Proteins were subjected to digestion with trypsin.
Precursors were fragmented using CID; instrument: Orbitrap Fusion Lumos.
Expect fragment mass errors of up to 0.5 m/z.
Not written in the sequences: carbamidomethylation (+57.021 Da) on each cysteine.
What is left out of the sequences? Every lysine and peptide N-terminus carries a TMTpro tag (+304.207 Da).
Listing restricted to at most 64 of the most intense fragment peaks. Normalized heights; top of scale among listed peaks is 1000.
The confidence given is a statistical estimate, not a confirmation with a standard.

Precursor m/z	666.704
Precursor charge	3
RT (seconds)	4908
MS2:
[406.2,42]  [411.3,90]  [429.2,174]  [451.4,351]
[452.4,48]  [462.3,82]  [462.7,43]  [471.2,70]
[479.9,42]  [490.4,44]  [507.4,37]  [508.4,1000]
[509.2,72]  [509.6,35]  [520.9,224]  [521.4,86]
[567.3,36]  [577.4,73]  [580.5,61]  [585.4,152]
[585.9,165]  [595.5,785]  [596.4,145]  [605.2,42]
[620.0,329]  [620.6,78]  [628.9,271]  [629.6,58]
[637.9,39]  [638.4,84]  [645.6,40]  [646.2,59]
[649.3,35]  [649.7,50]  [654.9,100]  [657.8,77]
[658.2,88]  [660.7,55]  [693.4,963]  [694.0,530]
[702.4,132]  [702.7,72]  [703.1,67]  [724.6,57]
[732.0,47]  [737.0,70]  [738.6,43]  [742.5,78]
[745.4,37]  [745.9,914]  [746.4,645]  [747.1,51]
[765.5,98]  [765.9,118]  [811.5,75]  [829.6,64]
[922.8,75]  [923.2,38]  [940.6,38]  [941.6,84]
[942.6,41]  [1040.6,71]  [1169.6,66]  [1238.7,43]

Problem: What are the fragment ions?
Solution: 451.4 y1, 508.4 y2, 595.5 y3, 742.5 y4, 829.6 y5, 479.9 y6^2, 941.6 b6, 1040.6 b7, 585.4 b8^2, 628.9 b9^2, 702.4 b10^2, 745.9 b11^2, 490.4 y2-18, 724.6 y4-18, 940.6 y6-18, 462.3 b6-18^2, 620.0 b9-18^2, 693.4 b10-18^2, 737.0 b11-18^2, 765.5 b12-18^2, 452.4 y1 M+1, 596.4 y3 M+1, 942.6 b6 M+1

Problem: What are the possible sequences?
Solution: ATSYTLVESFSGK [99%]

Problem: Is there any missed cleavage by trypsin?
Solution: No.

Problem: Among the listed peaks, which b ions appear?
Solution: b6, b7, b8, b9, b10 and b11.

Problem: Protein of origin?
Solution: Leukemia inhibitory factor receptor (LIFR, P42702), residues 366 to 378.